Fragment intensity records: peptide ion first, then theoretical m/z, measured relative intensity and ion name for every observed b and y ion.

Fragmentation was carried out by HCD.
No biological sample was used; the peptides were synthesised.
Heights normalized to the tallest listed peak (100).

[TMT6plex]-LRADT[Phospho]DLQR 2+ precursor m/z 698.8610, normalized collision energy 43
175.119,98 y1
303.178,9 y2
343.213,13 b4^2
343.254,21 b1
416.262,100 y3
499.355,9 b2
531.289,12 y4
685.419,21 b4

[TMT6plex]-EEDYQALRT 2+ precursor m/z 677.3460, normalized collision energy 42
120.066,1 y1
276.167,4 y2
359.213,13 b1
389.251,3 y3
488.255,12 b2
588.346,3 y5
603.282,100 b3
617.817,2 b8^2
751.410,34 y6
766.346,36 b4
866.437,15 y7
894.404,38 b5
965.441,17 b6
995.479,5 y8
1078.525,7 b7

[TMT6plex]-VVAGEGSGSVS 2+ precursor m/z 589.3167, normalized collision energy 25
106.050,11 y1
205.118,84 y2
428.307,22 b2
499.344,35 b3
556.366,35 b4
685.408,97 b5
742.430,57 b6
829.462,62 b7
886.483,43 b8
973.515,100 b9

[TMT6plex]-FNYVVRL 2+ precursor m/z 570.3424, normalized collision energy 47
132.102,2 y1
288.203,6 y2
377.239,24 b1
387.271,4 y3
486.340,4 y4
491.282,100 b2
649.403,4 y5
654.345,71 b3
753.413,22 b4
763.446,4 y6
852.482,6 b5